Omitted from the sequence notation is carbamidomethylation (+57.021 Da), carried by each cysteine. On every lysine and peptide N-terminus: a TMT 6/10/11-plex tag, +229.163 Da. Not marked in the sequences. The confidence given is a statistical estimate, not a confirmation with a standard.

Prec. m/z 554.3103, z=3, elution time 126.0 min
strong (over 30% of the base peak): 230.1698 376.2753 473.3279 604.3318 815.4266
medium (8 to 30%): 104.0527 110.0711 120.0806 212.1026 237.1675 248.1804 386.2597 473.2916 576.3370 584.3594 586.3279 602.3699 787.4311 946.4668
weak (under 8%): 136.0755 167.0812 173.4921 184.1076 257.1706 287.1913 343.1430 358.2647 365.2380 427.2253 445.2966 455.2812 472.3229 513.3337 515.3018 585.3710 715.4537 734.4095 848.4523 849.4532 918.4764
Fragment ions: y1 at 376.2753, y2 at 473.3279, y2^2+ at 237.1675, y3 at 602.3699, y4 at 715.4537, b1 at 287.1913, b2 at 386.2597, b3 at 473.2916, b4 at 604.3318, b6 at 815.4266, b7 at 946.4668, y3-H2O at 584.3594, b3-H2O at 455.2812, a2 at 358.2647, a3 at 445.2966, a4 at 576.3370, a6 at 787.4311, a7 at 918.4764, int(PN-CO) at 184.1076, int(PN) at 212.1026, int(MPN) at 343.1430, M immonium at 104.0527, cleaved tag at 230.1698
Top candidate: GVSMPNMLEPK
Conf.: 0.99
Elemental formula: C67[13C]8H127N15[15N]2O20S2 | Calculated monoisotopic mass: 1659.9094 Da | Intensity explained: 83% | Cleavages seen: 9 of 10 | Order not fixed by the main ion series: P5-N6

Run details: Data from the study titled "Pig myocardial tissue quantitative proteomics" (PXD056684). The sample material stems from Sus scrofa domesticus. Sample conditions: strain: Large White; material: myocardial tissue. Digestion of the proteins employed trypsin. Peptides were fragmented with HCD and the spectra were recorded on Orbitrap Fusion.